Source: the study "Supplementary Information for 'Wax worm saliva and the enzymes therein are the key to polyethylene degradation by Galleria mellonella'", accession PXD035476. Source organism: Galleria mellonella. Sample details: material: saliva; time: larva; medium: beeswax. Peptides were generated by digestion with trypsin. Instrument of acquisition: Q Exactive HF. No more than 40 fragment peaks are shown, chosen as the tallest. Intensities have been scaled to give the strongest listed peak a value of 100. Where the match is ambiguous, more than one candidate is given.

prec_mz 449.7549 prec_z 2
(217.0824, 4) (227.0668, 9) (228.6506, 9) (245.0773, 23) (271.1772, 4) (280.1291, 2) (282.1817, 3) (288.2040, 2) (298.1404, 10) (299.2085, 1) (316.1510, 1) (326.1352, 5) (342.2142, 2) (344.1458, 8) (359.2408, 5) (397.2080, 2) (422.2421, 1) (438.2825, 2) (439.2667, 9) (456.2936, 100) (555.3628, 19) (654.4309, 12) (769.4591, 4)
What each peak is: {"217.0824": "a2+", "227.0668": "b2-H2O+", "228.6506": "y4++", "245.0773": "b2+", "271.1772": "y2-NH3+", "282.1817": "internal PAL", "288.2040": "y2+", "316.1510": "a3+", "326.1352": "b3-H2O+", "342.2142": "y3-NH3+", "344.1458": "b3+", "359.2408": "y3+", "438.2825": "y4-H2O+", "439.2667": "y4-NH3+", "456.2936": "y4+", "555.3628": "y5+", "654.4309": "y6+", "769.4591": "y7+"}
Top candidate: EDVVPALR
Estimated confidence: 99%
Next best: nothing close
Monoisotopic mass: 897.4920 Da
Bond coverage: 6 of 7
From protein: Aldo-keto reductase AKR2E4-like (LOC113514035, A0ABM3N0R4)
Residues: 120-127
Order taken from the database: L7-R8